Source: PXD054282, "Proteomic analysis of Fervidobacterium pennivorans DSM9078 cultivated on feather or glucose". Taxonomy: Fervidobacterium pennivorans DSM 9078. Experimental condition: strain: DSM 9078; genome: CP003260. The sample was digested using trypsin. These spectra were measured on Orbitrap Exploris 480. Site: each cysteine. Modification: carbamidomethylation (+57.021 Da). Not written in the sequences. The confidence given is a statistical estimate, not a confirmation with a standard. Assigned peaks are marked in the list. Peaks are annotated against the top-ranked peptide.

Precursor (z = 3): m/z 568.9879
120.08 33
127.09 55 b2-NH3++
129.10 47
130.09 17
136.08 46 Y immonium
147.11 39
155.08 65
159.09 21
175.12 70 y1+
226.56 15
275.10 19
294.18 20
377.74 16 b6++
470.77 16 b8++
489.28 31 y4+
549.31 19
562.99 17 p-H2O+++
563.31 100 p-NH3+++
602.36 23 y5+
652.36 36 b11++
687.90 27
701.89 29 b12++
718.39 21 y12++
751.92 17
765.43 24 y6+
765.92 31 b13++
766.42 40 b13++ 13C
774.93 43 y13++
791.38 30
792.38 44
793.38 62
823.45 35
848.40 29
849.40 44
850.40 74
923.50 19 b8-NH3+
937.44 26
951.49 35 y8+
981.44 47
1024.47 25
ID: RLSQLRGEYLSVQR
Confidence in the match: 99%
PTMs: none; Molecular formula: C73H125N25O22; Calculated mass: 1703.9431 Da; Error: -0.7 ppm; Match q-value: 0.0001; Source protein: Rad50/SbcC-type AAA domain-containing protein (Ferpe_1043, H9UCA7); Position in protein: 537-550; Precursor neutral mass: 1703.942 Da
Likely co-fragmented peptide: LSGSFEEVNR (2+), giving y6+ 793.38, b8+ 849.40, y8+ 937.44, y9+ 1024.47